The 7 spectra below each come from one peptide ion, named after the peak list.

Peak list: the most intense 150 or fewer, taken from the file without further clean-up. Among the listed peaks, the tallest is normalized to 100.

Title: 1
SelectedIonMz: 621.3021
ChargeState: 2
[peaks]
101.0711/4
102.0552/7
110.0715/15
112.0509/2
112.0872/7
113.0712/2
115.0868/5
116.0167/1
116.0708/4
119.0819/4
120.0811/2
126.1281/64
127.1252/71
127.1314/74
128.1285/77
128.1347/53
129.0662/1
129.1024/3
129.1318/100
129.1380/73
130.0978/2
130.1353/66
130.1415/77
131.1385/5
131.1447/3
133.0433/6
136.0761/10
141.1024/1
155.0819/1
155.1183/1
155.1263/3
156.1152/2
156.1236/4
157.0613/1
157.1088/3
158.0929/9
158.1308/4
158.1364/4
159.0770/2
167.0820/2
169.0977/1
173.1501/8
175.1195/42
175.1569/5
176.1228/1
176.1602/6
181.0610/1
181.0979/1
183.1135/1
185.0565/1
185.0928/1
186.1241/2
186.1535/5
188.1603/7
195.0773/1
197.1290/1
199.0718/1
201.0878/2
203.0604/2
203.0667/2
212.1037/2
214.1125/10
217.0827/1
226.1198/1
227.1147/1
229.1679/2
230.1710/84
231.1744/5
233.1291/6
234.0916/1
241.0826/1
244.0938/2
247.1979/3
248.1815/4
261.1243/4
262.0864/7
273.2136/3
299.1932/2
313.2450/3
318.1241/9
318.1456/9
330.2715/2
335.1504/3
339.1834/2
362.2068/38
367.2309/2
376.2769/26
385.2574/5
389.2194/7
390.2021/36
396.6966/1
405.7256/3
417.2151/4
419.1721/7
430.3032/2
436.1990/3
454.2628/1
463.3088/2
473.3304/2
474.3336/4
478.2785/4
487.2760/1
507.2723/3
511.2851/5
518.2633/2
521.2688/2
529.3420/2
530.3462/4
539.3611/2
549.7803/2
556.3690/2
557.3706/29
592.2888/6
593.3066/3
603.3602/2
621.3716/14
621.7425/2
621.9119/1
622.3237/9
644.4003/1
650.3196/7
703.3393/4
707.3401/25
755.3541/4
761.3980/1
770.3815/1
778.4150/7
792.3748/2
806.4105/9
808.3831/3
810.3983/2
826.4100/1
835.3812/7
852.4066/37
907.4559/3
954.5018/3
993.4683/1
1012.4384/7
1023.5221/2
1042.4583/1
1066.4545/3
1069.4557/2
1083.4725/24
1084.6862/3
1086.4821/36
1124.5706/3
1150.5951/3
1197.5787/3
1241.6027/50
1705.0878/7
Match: [+229.1629]-C[+57.0215]PYGVTC[+57.0215]R (prob. 0.99)
Elemental formula: C49[13C]4H85N14[15N]O15S2; Monoisotopic mass: 1240.5896 Da; Residues the ladder does not order: none
Marked peaks: 112.0872 [Imm-R-NH3]; 126.1281 [tag reporter]; 127.1252 [tag reporter]; 127.1314 [tag reporter]; 128.1285 [tag reporter]; 128.1347 [tag reporter]; 129.1318 [tag reporter]; 129.1380 [tag reporter]; 130.1353 [tag reporter]; 130.1415 [tag reporter]; 131.1385 [tag reporter]; 131.1447 [tag reporter]; 133.0433 [Imm-C(cam)]; 136.0761 [Imm-Y]; 157.1088 [y1-H2O]; 158.0929 [y1-NH3]; 175.1195 [y1]; 176.1228 [y1 M+1]; 230.1710 [intact tag]; 231.1744 [intact tag M+1]; 318.1241 [y2-NH3]; 318.1456 [int(PYG)]; 335.1504 [y2]; 362.2068 [a1]; 390.2021 [b1]; 417.2151 [int(PYGV)]; 419.1721 [y3-NH3]; 436.1990 [y3]; 518.2633 [int(PYGVT)]; 592.2888 [y5]; 650.3196 [b3]; 707.3401 [b4]; 755.3541 [y6]; 778.4150 [a5]; 806.4105 [b5]; 835.3812 [y7-NH3]; 852.4066 [y7]; 907.4559 [b6]; 1241.6027 [precursor]

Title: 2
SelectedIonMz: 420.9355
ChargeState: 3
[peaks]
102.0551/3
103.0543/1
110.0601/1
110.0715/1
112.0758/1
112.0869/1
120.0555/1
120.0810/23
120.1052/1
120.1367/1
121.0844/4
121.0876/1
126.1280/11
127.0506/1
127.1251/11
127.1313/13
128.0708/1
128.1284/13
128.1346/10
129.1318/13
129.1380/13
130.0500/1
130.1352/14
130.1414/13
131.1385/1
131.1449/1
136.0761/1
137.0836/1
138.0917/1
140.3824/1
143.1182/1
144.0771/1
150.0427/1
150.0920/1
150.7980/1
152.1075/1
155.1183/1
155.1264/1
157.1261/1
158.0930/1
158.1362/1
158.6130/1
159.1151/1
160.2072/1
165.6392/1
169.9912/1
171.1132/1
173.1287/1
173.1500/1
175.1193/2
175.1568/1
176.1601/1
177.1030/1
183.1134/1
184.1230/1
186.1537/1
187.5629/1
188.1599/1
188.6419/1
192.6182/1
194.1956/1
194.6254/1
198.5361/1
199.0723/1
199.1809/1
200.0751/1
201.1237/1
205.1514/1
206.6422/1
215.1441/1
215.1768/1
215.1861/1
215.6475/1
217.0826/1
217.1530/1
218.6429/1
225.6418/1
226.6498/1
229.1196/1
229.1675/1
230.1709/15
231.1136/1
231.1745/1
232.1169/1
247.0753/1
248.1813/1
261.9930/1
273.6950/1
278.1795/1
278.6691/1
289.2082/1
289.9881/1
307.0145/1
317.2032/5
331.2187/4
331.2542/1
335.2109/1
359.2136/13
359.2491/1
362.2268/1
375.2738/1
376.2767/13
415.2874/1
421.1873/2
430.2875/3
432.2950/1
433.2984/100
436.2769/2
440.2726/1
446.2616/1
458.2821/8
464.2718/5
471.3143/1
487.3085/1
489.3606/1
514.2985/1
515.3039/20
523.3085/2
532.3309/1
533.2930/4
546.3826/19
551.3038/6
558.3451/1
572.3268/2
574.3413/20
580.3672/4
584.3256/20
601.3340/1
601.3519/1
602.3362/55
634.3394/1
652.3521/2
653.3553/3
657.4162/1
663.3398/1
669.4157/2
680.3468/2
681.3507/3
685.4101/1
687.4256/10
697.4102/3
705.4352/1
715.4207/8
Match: [+229.1629]-EVGSIIGK[+229.1629] (prob. 0.99)
Elemental formula: C51[13C]8H103N11[15N]2O16; Monoisotopic mass: 1259.7855 Da; Residues the ladder does not order: none
Marked peaks: 102.0551 [Imm-E]; 126.1280 [tag reporter]; 127.1251 [tag reporter]; 127.1313 [tag reporter]; 128.1284 [tag reporter]; 128.1346 [tag reporter]; 129.1318 [tag reporter]; 129.1380 [tag reporter]; 130.1352 [tag reporter]; 130.1414 [tag reporter]; 131.1385 [tag reporter]; 131.1449 [tag reporter]; 143.1182 [int(IG-CO)]; 171.1132 [int(IG)]; 173.1287 [int(SI-CO)]; 183.1134 [int(SI-H2O)]; 188.6419 [y1++]; 201.1237 [int(SI)]; 217.1530 [y2++]; 230.1709 [intact tag]; 231.1745 [intact tag M+1]; 273.6950 [y3++]; 331.2187 [a1]; 359.2136 [b1]; 359.2491 [y1-NH3]; 376.2767 [y1]; 415.2874 [y2-H2O]; 430.2875 [a2]; 433.2984 [y2]; 440.2726 [b2-H2O]; 458.2821 [b2]; 487.3085 [a3]; 515.3039 [b3]; 546.3826 [y3]; 574.3413 [a4]; 584.3256 [b4-H2O]; 602.3362 [b4]; 687.4256 [a5]; 697.4102 [b5-H2O]; 715.4207 [b5]

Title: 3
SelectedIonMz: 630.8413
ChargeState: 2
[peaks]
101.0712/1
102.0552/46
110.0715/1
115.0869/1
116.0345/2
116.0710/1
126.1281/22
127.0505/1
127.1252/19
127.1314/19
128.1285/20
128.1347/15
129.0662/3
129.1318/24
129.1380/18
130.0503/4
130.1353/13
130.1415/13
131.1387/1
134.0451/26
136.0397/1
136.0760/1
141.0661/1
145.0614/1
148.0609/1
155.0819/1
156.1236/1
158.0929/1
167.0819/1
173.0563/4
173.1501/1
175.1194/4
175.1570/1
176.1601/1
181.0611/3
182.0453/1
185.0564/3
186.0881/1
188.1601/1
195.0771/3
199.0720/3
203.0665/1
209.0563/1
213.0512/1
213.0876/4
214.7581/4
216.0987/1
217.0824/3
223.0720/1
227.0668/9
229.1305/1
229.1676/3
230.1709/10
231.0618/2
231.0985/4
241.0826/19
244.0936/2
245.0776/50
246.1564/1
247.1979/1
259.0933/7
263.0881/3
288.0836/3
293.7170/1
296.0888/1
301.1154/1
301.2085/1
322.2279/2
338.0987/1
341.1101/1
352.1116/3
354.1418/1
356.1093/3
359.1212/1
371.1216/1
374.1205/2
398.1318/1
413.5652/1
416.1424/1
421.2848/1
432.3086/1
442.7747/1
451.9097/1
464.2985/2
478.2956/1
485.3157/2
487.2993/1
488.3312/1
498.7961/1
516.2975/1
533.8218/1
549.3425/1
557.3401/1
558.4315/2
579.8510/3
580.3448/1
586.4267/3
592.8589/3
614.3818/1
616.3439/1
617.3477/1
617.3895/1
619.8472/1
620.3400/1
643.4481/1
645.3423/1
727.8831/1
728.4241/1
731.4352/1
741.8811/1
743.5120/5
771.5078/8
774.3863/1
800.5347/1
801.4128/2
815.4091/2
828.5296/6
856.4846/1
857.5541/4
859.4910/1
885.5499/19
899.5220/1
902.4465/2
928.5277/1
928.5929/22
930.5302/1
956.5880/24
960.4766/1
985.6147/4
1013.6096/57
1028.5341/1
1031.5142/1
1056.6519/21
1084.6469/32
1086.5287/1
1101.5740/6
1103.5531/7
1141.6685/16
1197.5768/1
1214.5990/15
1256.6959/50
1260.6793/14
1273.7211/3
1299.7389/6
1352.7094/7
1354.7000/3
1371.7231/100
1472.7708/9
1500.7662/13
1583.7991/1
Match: [+229.1629]-ASQEEQIAR (prob. 0.90)
Elemental formula: C49[13C]4H90N15[15N]O19; Monoisotopic mass: 1259.6673 Da; Residues the ladder does not order: S2-Q3
Marked peaks: 101.0712 [Imm-Q]; 102.0552 [Imm-E]; 126.1281 [tag reporter]; 127.1252 [tag reporter]; 127.1314 [tag reporter]; 128.1285 [tag reporter]; 128.1347 [tag reporter]; 129.1318 [tag reporter]; 129.1380 [tag reporter]; 130.1353 [tag reporter]; 130.1415 [tag reporter]; 131.1387 [tag reporter]; 158.0929 [y1-NH3]; 175.1194 [y1]; 229.1305 [y2-NH3]; 230.1709 [intact tag]; 246.1564 [y2]; 301.2085 [b1]; 487.2993 [y4]; 516.2975 [b3]; 616.3439 [y5]; 617.3477 [a4]; 645.3423 [b4]; 774.3863 [b5]; 902.4465 [b6]; 960.4766 [y8]; 1260.6793 [precursor]

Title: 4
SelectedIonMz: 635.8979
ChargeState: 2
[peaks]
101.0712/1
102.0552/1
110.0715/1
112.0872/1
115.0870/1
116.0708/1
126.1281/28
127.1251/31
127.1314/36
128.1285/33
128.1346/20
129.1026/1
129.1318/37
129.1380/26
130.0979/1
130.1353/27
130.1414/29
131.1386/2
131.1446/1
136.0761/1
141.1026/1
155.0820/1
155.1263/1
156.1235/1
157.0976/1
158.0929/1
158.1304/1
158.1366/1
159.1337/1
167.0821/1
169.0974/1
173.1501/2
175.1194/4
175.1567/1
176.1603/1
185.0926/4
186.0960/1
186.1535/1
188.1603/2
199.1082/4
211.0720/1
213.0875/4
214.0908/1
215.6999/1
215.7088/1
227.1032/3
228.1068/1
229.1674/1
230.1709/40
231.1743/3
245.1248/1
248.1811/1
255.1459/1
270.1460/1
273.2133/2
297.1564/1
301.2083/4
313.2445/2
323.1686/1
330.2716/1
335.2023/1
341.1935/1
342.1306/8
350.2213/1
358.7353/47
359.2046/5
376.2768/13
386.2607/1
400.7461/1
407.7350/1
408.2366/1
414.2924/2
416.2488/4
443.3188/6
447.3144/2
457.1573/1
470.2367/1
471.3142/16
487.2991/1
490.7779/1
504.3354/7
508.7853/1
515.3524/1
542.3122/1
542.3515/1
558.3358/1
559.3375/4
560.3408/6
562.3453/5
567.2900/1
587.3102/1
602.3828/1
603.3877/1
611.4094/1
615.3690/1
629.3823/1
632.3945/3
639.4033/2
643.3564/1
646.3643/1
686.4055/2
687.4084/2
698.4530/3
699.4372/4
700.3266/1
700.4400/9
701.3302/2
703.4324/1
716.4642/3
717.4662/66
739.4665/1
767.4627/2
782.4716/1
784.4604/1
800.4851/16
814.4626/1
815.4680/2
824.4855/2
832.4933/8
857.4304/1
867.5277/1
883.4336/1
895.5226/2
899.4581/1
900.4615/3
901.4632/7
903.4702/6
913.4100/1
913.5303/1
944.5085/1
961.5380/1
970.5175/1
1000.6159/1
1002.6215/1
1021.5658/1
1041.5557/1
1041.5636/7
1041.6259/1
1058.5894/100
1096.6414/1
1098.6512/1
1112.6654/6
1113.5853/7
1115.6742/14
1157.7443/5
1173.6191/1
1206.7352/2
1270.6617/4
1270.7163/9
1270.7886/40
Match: [+42.0106]-AK[+229.1629]PAQGAK[+229.1629] (prob. 0.90)
Elemental formula: C51[13C]8H101N13[15N]2O15; Monoisotopic mass: 1269.7811 Da; Residues the ladder does not order: none
Marked peaks: 101.0712 [Imm-Q]; 126.1281 [tag reporter]; 127.1251 [tag reporter]; 127.1314 [tag reporter]; 128.1285 [tag reporter]; 128.1346 [tag reporter]; 129.1318 [tag reporter]; 129.1380 [tag reporter]; 130.1353 [tag reporter]; 130.1414 [tag reporter]; 131.1386 [tag reporter]; 131.1446 [tag reporter]; 230.1709 [intact tag]; 231.1743 [intact tag M+1]; 376.2768 [y1]; 400.7461 [y6++]; 443.3188 [a2]; 447.3144 [y2]; 471.3142 [b2]; 504.3354 [y3]; 611.4094 [a4]; 615.3690 [y4-NH3]; 632.3945 [y4]; 639.4033 [b4]; 686.4055 [y5-NH3]; 703.4324 [y5]; 739.4665 [a5]; 767.4627 [b5]; 800.4851 [y6]; 824.4855 [b6]; 867.5277 [a7]; 895.5226 [b7]; 1157.7443 [y7]; 1270.7886 [precursor]

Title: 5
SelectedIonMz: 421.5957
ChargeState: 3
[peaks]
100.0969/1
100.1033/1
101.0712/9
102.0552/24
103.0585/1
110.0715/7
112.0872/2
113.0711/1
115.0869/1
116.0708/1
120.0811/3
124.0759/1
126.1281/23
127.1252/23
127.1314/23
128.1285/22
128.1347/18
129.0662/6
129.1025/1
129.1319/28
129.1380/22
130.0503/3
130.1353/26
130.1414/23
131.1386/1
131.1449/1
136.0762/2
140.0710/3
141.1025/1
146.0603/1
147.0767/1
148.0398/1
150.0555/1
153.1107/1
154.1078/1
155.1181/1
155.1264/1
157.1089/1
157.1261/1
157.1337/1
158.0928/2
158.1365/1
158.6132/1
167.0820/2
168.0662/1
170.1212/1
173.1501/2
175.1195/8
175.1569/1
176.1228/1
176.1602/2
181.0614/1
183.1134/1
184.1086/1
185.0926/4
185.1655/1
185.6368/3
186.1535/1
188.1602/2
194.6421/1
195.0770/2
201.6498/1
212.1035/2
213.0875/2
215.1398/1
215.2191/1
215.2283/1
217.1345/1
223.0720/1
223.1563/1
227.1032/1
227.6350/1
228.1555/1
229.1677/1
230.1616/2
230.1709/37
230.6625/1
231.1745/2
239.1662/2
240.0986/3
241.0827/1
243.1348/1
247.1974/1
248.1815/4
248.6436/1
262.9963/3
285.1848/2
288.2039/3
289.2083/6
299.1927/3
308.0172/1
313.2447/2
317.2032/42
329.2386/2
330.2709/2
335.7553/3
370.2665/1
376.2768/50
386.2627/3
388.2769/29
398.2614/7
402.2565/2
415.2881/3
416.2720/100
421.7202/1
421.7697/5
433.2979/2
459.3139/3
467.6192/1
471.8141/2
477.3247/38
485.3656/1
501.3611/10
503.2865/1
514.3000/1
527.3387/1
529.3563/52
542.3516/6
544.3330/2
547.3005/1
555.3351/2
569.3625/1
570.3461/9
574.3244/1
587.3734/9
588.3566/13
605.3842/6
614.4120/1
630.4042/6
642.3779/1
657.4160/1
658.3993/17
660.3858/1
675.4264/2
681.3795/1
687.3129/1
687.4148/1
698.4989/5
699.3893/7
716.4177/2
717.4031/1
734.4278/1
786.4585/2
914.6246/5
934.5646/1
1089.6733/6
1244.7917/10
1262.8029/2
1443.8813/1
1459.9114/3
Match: [+229.1629]-SVLEQTK[+229.1629] (prob. 0.99)
Elemental formula: C50[13C]8H101N11[15N]2O17; Monoisotopic mass: 1261.7647 Da; Residues the ladder does not order: none
Marked peaks: 101.0712 [Imm-Q]; 102.0552 [Imm-E]; 103.0585 [Imm-E M+1]; 126.1281 [tag reporter]; 127.1252 [tag reporter]; 127.1314 [tag reporter]; 128.1285 [tag reporter]; 128.1347 [tag reporter]; 129.1319 [tag reporter]; 129.1380 [tag reporter]; 130.1353 [tag reporter]; 130.1414 [tag reporter]; 131.1386 [tag reporter]; 131.1449 [tag reporter]; 215.1398 [int(LE-CO)]; 230.1616 [y2-H2O++]; 230.1709 [intact tag]; 230.6625 [y2-H2O++ M+1]; 231.1745 [intact tag M+1]; 239.1662 [y2++]; 243.1348 [int(LE)]; 289.2083 [a1]; 317.2032 [b1]; 376.2768 [y1]; 388.2769 [a2]; 398.2614 [b2-H2O]; 416.2720 [b2]; 459.3139 [y2-H2O]; 477.3247 [y2]; 501.3611 [a3]; 529.3563 [b3]; 587.3734 [y3-H2O]; 588.3566 [y3-NH3]; 605.3842 [y3]; 630.4042 [a4]; 658.3993 [b4]; 716.4177 [y4-H2O]; 717.4031 [y4-NH3]; 734.4278 [y4]; 786.4585 [b5]

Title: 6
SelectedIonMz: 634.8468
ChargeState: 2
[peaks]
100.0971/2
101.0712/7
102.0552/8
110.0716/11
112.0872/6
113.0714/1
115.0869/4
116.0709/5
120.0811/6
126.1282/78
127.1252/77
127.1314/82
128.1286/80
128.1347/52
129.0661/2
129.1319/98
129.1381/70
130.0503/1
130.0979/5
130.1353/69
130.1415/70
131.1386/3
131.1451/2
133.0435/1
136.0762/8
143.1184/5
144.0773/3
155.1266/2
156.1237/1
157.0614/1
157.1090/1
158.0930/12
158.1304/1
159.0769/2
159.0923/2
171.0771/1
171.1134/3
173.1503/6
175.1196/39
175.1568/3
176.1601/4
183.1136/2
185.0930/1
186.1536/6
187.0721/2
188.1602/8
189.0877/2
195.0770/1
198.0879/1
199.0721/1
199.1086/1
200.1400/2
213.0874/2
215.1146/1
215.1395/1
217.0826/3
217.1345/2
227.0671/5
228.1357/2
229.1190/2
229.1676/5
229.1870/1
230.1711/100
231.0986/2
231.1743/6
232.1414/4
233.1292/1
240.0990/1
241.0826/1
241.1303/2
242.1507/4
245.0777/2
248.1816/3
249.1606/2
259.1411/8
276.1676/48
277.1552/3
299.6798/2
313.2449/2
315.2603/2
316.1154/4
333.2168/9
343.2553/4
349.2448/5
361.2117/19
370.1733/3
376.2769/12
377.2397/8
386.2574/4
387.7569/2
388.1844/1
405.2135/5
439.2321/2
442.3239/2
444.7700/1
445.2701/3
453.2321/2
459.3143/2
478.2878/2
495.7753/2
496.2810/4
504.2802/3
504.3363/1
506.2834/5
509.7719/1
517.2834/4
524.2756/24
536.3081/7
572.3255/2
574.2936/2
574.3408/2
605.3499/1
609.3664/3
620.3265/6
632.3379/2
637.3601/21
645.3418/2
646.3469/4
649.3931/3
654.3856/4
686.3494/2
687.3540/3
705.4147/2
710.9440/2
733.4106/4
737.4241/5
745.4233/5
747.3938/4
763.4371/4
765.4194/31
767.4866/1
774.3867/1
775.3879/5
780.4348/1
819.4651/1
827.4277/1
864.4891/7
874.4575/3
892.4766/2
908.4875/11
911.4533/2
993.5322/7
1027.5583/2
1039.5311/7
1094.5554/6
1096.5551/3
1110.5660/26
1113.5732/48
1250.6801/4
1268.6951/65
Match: [+229.1629]-MYLQVETR (prob. 0.99)
Elemental formula: C53[13C]4H94N13[15N]O16S; Monoisotopic mass: 1267.6797 Da; Residues the ladder does not order: none
Marked peaks: 101.0712 [Imm-Q]; 102.0552 [Imm-E]; 112.0872 [Imm-R-NH3]; 126.1282 [tag reporter]; 127.1252 [tag reporter]; 127.1314 [tag reporter]; 128.1286 [tag reporter]; 128.1347 [tag reporter]; 129.1319 [tag reporter]; 129.1381 [tag reporter]; 130.1353 [tag reporter]; 130.1415 [tag reporter]; 131.1386 [tag reporter]; 131.1451 [tag reporter]; 136.0762 [Imm-Y]; 157.1090 [y1-H2O]; 158.0930 [y1-NH3]; 175.1196 [y1]; 230.1711 [intact tag]; 231.1743 [intact tag M+1]; 259.1411 [y2-NH3]; 276.1676 [y2]; 333.2168 [a1]; 361.2117 [b1]; 388.1844 [y3-NH3]; 405.2135 [y3]; 496.2810 [a2]; 504.2802 [y4]; 524.2756 [b2]; 609.3664 [a3]; 632.3379 [y5]; 637.3601 [b3]; 737.4241 [a4]; 745.4233 [y6]; 765.4194 [b4]; 864.4891 [b5]; 908.4875 [y7]; 993.5322 [b6]; 1268.6951 [precursor]

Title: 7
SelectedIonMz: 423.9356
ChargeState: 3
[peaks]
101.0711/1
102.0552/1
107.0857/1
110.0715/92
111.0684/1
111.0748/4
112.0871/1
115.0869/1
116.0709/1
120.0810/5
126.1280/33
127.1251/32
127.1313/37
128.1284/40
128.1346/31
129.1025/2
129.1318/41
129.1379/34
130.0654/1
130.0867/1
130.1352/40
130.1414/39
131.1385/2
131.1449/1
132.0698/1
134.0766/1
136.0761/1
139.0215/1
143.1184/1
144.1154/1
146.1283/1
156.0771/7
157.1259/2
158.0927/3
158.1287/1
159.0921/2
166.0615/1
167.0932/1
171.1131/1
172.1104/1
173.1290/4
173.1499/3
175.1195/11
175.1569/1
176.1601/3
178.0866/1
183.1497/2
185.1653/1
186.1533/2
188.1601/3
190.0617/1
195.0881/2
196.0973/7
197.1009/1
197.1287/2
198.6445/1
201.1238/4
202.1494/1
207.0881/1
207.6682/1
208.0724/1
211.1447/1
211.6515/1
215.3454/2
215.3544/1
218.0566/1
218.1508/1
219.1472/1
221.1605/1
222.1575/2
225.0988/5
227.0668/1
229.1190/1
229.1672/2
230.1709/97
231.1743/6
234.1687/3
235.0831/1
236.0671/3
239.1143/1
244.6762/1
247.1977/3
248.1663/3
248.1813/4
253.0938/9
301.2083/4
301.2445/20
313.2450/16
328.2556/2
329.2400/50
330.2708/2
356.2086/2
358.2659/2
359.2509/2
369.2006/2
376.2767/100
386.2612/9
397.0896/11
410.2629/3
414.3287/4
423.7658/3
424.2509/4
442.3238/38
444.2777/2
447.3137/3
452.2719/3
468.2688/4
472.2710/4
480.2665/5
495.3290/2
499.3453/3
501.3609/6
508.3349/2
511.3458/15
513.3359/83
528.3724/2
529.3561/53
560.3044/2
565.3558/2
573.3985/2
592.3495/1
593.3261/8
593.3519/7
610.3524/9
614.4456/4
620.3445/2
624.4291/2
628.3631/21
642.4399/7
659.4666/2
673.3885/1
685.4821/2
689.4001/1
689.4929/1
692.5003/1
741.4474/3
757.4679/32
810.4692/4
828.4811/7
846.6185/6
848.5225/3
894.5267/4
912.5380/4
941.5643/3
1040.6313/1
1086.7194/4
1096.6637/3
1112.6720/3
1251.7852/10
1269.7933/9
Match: [+229.1629]-VISLDHK[+229.1629] (prob. 0.99)
Elemental formula: C52[13C]8H102N12[15N]2O15; Monoisotopic mass: 1268.7858 Da; Residues the ladder does not order: none
Marked peaks: 110.0715 [Imm-H]; 111.0748 [Imm-H M+1]; 126.1280 [tag reporter]; 127.1251 [tag reporter]; 127.1313 [tag reporter]; 128.1284 [tag reporter]; 128.1346 [tag reporter]; 129.1318 [tag reporter]; 129.1379 [tag reporter]; 130.1352 [tag reporter]; 130.1414 [tag reporter]; 131.1385 [tag reporter]; 131.1449 [tag reporter]; 173.1290 [int(IS-CO)]; 201.1238 [int(IS)]; 225.0988 [int(DH-CO)]; 229.1190 [int(LD)]; 230.1709 [intact tag]; 231.1743 [intact tag M+1]; 253.0938 [int(DH)]; 301.2445 [a1]; 329.2400 [b1]; 358.2659 [y1-H2O]; 359.2509 [y1-NH3]; 376.2767 [y1]; 414.3287 [a2]; 442.3238 [b2]; 495.3290 [y2-H2O]; 501.3609 [a3]; 511.3458 [b3-H2O]; 513.3359 [y2]; 529.3561 [b3]; 610.3524 [y3-H2O]; 614.4456 [a4]; 624.4291 [b4-H2O]; 628.3631 [y3]; 642.4399 [b4]; 741.4474 [y4]; 757.4679 [b5]; 810.4692 [y5-H2O]; 828.4811 [y5]; 894.5267 [b6]; 941.5643 [y6]; 1269.7933 [precursor]

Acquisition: The sample was taken from Homo sapiens. Protease used: trypsin. Source instrument: Q Exactive HF-X. Processing: isotope clusters collapsed and converted to charge 1; other peaks left as measured.